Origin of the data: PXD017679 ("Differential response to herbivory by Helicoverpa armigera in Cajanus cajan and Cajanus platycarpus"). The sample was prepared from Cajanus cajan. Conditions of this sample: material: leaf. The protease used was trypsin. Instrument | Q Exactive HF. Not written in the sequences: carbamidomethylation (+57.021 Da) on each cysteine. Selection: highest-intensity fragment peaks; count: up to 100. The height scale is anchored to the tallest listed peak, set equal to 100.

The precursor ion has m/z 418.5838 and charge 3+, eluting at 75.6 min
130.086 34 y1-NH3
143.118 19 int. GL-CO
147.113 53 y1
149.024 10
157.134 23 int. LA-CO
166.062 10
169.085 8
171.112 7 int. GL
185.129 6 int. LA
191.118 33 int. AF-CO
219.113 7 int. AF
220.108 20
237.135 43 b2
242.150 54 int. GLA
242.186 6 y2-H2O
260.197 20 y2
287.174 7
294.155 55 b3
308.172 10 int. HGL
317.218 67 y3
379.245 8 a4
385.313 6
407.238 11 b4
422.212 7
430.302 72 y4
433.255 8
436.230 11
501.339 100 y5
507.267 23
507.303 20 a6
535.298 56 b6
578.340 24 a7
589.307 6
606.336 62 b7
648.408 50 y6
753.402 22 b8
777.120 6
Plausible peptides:
* VHGLAGAFALGLK [0.99]
Molecular formula: C59H96N16O14 | Theoretical neutral mass: 1252.7292 Da | Precursor error: +0.3 ppm | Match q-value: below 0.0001 | Source protein: Glycine cleavage system P protein (KK1_004834, A0A151TYW0) | Protein's organism: Cajanus cajan